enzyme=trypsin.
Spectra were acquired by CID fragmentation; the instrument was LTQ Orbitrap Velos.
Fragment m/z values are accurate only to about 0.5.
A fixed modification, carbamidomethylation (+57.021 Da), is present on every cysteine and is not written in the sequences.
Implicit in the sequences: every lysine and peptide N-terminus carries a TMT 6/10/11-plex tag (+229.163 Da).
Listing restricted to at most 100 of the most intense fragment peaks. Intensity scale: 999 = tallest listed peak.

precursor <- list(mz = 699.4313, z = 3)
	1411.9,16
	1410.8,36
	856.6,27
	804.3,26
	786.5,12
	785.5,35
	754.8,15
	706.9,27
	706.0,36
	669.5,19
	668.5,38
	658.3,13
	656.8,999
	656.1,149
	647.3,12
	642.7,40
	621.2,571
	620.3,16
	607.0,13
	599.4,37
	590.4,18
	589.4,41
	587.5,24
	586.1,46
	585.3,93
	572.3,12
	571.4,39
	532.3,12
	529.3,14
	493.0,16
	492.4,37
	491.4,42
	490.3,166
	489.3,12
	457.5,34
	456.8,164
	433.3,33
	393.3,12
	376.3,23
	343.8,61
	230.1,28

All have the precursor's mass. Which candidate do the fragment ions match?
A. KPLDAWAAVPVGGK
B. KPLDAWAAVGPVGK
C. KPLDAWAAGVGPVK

A; KPLDAWAAVPVGGK. For the b and y ions, the match counts are 19 for A, 16 for B and 12 for C.

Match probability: 99%
Fragment assignments: 343.8 (y5++), 376.3 (y1), 433.3 (y2), 456.8 (b4++), 490.3 (y3), 491.4 (y3 isotope), 571.4 (y4-H2O), 572.3 (y4-H2O isotope), 585.3 (b6++), 587.5 (b1), 589.4 (y4), 590.4 (y4 isotope), 621.2 (b7++), 656.8 (b8++), 668.5 (y5-H2O), 669.5 (y5-H2O isotope), 706.0 (b9++), 785.5 (y6), 786.5 (y6 isotope), 804.3 (b11++), 856.6 (y7), 1410.8 (b9), 1411.9 (b9 isotope)